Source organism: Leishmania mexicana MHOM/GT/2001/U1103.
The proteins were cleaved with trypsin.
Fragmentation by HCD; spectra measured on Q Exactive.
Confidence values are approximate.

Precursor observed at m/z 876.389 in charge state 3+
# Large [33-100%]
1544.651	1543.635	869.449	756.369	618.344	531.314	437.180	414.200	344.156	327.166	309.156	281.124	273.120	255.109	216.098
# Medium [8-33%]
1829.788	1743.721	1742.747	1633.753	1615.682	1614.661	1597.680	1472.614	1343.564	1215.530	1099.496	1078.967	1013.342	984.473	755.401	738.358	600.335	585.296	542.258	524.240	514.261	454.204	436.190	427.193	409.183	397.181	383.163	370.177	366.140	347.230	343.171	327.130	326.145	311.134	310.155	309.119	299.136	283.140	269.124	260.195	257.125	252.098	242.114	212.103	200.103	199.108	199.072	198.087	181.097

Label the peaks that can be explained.
260.195 -> y2, 347.230 -> y3, 531.314 -> y5, 618.344 -> y6, 755.401 -> y7, 869.449 -> y8, 984.473 -> y9, 1099.496 -> y10, 1343.564 -> y12, 1472.614 -> y13, 1543.635 -> y14, 1614.661 -> y15, 1742.747 -> y17, 1829.788 -> y18, 273.120 -> b3, 344.156 -> b4, 600.335 -> y6-H2O, 1597.680 -> y15-NH3, 255.109 -> b3-H2O, 326.145 -> b4-H2O, 327.130 -> b4-NH3, 383.163 -> b5-H2O, 454.204 -> b6-H2O, 181.097 -> internal PT-H2O, 198.087 -> internal SQ-H2O, 199.108 -> internal PT, 200.103 -> internal QA, 216.098 -> internal SQ, 257.125 -> internal QAG, 309.156 -> internal PTQ-H2O, 327.166 -> internal PTQ, 409.183 -> internal HSPS, 414.200 -> internal PTQS, 436.190 -> internal NHSP, 542.258 -> internal PTQSGA, 1544.651 -> y14 iso1

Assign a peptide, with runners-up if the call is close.
1) GSQAGAPTQSGAAAEEDDDNHSPSSLK 99%

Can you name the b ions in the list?
b3 and b4.

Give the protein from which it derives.
RCC1-like domain-containing protein (LMXM_36_4060, E9ATI9), residues 610 to 636.

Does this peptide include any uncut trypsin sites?
No.